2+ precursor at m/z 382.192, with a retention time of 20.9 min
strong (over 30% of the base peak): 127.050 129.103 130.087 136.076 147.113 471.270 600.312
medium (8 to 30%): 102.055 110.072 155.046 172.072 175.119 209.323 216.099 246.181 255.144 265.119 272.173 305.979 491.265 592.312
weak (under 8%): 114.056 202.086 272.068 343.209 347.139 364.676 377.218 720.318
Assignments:
| m/z | ion |
|---|---|
| 147.113 | y1 |
| 246.181 | y2 |
| 377.218 | y3 |
| 491.265 | y4 |
| 592.312 | y5 |
| 172.072 | b2 |
| 129.103 | y1-18 |
| 130.087 | y1-17 |
| 155.046 | b2-17 |
| 347.139 | internal TNM |
Rank 1: GNTNMVK
Probability correct: 0.99
Monoisotopic mass: 762.3694 Da | Matched intensity: 48% | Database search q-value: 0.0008 | Species: Homo sapiens

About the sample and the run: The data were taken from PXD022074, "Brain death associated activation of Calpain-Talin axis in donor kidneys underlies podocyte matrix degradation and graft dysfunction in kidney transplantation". This one is from Homo sapiens. Peptides were generated by digestion with trypsin. Measurements were performed with Q Exactive HF as the instrument.